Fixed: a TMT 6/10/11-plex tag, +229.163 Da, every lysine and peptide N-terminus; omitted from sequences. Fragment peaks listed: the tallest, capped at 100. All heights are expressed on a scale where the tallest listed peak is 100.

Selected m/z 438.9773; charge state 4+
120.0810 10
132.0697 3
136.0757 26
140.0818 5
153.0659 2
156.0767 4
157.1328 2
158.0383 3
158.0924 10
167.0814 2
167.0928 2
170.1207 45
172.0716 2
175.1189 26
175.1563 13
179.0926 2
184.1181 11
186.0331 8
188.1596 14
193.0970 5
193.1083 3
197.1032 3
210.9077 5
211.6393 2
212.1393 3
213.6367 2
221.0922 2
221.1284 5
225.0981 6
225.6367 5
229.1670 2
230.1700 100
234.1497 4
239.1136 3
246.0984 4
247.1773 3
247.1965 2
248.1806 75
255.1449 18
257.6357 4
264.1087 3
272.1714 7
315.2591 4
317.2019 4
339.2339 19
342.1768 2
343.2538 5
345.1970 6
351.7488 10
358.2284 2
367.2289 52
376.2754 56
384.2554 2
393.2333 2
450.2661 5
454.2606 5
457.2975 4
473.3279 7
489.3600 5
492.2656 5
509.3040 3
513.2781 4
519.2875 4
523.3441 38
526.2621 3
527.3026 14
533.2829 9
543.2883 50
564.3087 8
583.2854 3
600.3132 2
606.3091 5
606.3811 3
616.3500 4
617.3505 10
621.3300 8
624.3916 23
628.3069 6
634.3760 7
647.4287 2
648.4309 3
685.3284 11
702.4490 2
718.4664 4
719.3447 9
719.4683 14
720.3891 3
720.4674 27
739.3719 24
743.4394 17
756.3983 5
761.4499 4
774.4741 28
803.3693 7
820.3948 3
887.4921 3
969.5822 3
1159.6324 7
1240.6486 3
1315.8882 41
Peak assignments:
y1	376.2754
y2	523.3441
y3	624.3916
y4	761.4499
b1	367.2289
b1++	184.1181
b2++	257.6357
b3	628.3069
b4	685.3284
y3-H2O	606.3811
y4-H2O	743.4394
y6-H2O	887.4921
b2-CH4SO	450.2661
b3-CH4SO	564.3087
b4-CH4SO	621.3300
a1	339.2339
a3	600.3132
F immonium	120.0810
Y immonium	136.0757
intact tag	230.1700
Assignment: HM(+15.99)NGYGSHTFK
Assignment confidence: very high
Molecular formula: C72[13C]8H119N19[15N]2O21S
Mass error: -1.0 ppm
Share of listed intensity explained: 38%
Backbone bonds with an ion: 8 of 10
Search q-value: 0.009
Precursor neutral mass: 1751.880 Da
Order not fixed by the main ion series: Y5-S7

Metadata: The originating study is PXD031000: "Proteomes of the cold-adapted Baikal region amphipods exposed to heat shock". Recorded for this sample: organism: Eulimnogammarus verrucosus; material: whole body; mixed conditions: heat shock (24.6 °C, 24 h), control 6 °C before and after exposition, pooled reference. Proteolysis: trypsin. Instrument | Q Exactive. Fragments with a clear isotope pattern were recalculated as singly charged ions.